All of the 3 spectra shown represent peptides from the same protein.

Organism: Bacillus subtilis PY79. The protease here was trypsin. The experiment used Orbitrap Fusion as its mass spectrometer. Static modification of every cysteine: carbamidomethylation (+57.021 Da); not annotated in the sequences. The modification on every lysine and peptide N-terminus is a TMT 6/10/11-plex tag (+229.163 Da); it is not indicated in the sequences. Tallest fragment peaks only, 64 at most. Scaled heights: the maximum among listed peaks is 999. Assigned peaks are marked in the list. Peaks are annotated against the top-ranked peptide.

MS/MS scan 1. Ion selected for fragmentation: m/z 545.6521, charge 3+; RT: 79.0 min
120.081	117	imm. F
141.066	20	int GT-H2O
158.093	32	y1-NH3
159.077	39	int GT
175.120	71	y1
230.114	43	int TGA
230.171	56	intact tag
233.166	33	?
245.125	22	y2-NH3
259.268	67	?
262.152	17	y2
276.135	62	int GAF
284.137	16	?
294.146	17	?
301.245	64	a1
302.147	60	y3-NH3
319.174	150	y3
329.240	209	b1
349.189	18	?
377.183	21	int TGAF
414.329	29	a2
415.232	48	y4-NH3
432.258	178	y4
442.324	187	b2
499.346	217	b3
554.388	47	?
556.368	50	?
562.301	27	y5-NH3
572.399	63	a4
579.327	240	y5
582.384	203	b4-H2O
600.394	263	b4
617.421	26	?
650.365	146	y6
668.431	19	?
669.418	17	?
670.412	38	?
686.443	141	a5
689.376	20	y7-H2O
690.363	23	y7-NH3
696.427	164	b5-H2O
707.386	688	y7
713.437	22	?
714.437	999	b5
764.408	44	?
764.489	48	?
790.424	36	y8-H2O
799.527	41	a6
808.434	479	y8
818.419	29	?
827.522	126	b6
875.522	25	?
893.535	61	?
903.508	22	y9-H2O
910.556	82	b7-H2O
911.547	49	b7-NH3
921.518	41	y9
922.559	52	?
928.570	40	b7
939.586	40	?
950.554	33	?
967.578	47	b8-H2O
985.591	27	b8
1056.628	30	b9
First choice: VIGTNLTGAFLGSR
Est. probability: 0.99

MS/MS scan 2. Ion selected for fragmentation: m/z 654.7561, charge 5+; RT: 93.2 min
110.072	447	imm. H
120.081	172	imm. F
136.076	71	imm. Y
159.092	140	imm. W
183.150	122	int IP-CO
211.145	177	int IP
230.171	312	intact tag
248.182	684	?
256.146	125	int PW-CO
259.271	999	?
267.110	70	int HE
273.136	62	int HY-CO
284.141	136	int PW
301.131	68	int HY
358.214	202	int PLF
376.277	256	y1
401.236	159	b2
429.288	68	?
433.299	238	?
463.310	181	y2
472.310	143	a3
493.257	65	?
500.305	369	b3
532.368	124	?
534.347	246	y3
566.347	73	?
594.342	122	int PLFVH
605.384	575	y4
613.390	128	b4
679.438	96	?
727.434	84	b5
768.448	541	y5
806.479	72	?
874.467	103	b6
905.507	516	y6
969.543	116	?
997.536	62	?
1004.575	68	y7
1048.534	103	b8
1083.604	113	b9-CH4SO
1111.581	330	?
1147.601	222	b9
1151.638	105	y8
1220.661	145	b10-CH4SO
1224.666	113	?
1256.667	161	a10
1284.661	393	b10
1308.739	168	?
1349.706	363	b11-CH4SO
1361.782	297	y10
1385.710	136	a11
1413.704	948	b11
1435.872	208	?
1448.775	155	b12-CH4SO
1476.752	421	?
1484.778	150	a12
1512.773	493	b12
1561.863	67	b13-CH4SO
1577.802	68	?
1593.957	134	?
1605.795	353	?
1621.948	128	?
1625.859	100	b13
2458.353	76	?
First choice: GNVINM[Oxidation]SSVHEVIPWPLFVHYAASK
Est. probability: 0.99

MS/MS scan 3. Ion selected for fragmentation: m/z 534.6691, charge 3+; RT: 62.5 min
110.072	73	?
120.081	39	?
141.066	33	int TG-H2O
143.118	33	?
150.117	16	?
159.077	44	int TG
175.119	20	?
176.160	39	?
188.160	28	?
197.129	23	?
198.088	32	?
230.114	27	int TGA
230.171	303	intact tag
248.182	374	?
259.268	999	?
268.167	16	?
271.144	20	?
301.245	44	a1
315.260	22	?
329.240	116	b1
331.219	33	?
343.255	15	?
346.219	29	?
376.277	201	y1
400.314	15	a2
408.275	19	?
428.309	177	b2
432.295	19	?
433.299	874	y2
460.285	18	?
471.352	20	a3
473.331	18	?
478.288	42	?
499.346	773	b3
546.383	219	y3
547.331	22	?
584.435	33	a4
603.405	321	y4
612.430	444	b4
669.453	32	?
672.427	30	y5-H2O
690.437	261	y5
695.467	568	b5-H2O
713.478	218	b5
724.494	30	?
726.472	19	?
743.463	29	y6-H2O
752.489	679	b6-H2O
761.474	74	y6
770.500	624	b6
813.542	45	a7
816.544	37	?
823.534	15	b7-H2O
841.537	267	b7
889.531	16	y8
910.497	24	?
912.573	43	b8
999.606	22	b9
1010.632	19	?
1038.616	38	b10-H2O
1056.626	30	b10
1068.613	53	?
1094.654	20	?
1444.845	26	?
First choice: VVAITGAASGLGK
Est. probability: 0.99

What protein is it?
Glucose 1-dehydrogenase (gdh, P12310).

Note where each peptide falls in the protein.
VVAITGAASGLGK (9-21), VIGTNLTGAFLGSR (112-125), GNVINMSSVHEVIPWPLFVHYAASK (138-162).

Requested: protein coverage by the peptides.
Coverage 20% (52/261 residues).